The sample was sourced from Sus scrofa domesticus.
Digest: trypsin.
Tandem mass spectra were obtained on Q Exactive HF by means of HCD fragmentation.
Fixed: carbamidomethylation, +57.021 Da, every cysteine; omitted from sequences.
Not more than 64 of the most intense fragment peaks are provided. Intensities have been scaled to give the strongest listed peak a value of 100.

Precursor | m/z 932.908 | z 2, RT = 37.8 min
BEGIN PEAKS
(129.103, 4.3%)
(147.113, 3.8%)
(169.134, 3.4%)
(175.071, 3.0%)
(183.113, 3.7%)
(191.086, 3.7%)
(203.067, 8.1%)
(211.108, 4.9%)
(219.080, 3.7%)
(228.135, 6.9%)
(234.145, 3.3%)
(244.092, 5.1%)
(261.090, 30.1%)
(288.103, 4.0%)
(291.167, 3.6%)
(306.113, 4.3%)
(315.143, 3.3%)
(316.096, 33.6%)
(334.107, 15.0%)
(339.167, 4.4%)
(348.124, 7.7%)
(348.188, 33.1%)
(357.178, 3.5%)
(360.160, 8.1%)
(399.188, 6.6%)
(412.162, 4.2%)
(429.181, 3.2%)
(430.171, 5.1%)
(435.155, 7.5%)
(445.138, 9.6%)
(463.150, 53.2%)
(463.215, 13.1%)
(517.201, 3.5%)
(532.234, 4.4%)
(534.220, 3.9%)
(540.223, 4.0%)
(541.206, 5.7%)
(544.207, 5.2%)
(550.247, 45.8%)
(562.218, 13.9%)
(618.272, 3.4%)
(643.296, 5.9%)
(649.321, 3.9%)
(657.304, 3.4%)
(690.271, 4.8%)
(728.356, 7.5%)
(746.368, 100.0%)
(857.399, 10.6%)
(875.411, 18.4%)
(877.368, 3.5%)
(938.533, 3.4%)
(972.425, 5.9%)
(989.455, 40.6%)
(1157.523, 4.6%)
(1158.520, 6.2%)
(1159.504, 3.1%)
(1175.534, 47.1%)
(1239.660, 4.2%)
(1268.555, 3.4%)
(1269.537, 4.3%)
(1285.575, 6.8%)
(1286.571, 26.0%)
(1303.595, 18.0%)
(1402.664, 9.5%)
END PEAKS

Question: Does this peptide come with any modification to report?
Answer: No, nothing to report.

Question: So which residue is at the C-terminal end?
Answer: K (lysine).

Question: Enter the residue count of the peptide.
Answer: Number of residues: 17.

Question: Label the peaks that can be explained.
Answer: 746.368 y8, 463.150 b4, 1175.534 y11, 550.247 y6, 989.455 y10, 316.096 b3-H2O, 348.188 y4, 261.090 internal ME, 1286.571 y12-NH3, 875.411 y9, 1303.595 y12, 334.107 b3, 562.218 b5, 463.215 y5, 857.399 y9-H2O, 445.138 b4-H2O, 1402.664 y13, 203.067 b2, 360.160 internal MEV, 348.124 internal SME, 435.155 a4, 728.356 y8-H2O, 228.135 internal VQ, 1285.575 y12-H2O, 399.188 internal PVSD, 1158.520 y11-H2O 13C, 972.425 y10-NH3, 643.296 y12-H2O^2, 544.207 b5-H2O, 244.092 internal NE, 430.171 internal WNE, 690.271 b6, 1157.523 y11-H2O, 532.234 y6-H2O, 339.167 internal EVQ-H2O, 306.113 a3, 129.103 y1-H2O, 412.162 internal WNE-H2O, 534.220 a5, 649.321 y7, 147.113 y1, 219.080 internal SM, 191.086 internal SM-CO, 291.167 y3, 357.178 internal EVQ, 234.145 y2, 315.143 internal QW, 175.071 a2

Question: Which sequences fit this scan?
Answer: DSMEVQWNEPVSDGGSK (confidence 99%)

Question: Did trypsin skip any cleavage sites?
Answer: None present.

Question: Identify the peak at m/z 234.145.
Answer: The ion at m/z 234.145 is y2, corresponding to the last 2 residues (SK), charge 1+.